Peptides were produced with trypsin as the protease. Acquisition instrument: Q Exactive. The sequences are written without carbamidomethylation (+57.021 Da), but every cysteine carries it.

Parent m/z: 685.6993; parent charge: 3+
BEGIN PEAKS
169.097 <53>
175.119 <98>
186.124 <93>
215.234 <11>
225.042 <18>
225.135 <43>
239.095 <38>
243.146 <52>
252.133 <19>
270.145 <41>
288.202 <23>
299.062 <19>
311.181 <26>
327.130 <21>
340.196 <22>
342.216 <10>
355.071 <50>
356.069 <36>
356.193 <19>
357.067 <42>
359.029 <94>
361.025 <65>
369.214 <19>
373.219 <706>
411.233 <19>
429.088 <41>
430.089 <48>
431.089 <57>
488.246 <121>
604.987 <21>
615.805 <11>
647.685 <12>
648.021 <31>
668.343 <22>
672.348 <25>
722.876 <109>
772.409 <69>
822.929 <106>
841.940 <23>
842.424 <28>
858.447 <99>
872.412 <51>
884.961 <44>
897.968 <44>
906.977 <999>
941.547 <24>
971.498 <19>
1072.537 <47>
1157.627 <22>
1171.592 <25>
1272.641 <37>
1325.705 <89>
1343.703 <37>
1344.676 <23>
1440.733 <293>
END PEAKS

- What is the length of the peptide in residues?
  Number of residues: 20.

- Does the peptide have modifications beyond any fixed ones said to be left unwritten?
  No modifications to list.

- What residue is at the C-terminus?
  Residue: arginine (R).

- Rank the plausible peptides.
    GGKPATVTITTRPATDDPTR (prob. 99%)

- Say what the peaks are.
  175.119 [y1]; 373.219 [y3]; 488.246 [y4]; 872.412 [y8]; 615.805 [y11(2+)]; 1343.703 [y12]; 672.348 [y12(2+)]; 722.876 [y13(2+)]; 772.409 [y14(2+)]; 822.929 [y15(2+)]; 858.447 [y16(2+)]; 906.977 [y17(2+)]; 604.987 [y17(3+)]; 647.685 [y18(3+)]; 243.146 [b3]; 340.196 [b4]; 411.233 [b5]; 841.940 [b17(2+)]; 356.193 [y3-17]; 897.968 [y17-18(2+)]; 225.135 [b3-18]; 169.097 [int PA]; 186.124 [int GK]; 252.133 [int PAT-18]; 270.145 [int PAT]; 369.214 [int PATV]